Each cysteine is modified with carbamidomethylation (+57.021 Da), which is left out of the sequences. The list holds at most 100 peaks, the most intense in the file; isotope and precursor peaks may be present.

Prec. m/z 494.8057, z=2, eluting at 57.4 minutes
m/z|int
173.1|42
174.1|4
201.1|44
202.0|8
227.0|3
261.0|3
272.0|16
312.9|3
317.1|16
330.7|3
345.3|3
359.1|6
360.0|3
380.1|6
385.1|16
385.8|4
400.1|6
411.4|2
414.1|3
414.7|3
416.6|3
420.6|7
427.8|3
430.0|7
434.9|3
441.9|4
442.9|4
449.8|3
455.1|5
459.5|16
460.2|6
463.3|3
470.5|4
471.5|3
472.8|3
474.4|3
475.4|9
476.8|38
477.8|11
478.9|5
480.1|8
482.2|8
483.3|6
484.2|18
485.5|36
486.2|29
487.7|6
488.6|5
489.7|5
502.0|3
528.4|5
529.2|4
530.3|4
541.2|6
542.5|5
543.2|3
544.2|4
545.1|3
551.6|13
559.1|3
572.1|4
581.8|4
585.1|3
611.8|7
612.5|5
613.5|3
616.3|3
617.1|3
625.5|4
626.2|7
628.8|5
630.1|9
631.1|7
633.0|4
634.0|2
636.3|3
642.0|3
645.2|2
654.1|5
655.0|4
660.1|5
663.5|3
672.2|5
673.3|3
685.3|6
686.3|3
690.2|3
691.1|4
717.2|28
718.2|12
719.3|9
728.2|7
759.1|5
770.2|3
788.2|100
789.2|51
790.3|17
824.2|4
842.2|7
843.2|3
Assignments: y(3) +GLK at 317.1; y(4) +L at 430.0; y(6) +TV at 630.1; y(7) +S at 717.2; y(8) +A at 788.2; b(2) +SL at 201.1; b(3) +A at 272.0; b(6) +STV at 559.1; b(7) +L at 672.2; b(9) +GL at 842.2; a(2) at 173.1; prec-H2O^2+ at 485.5; b(7) isotope at 673.3; y(7) isotope at 718.2; y(8) isotope at 789.2; b(9) isotope at 843.2
Suggested sequence: SLASTVLGLK
Match confidence: 0.99
Modified residues: none
Molecular formula: C44H81N11O14
Error: +0.4 ppm
Cleavages seen: 6 of 9
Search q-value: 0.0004
Neutral mass: 987.597 Da

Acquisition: Digestion of the proteins employed trypsin. For these spectra the fragmentation method was CID. Fragment masses are of low resolution, good to about 0.5 m/z.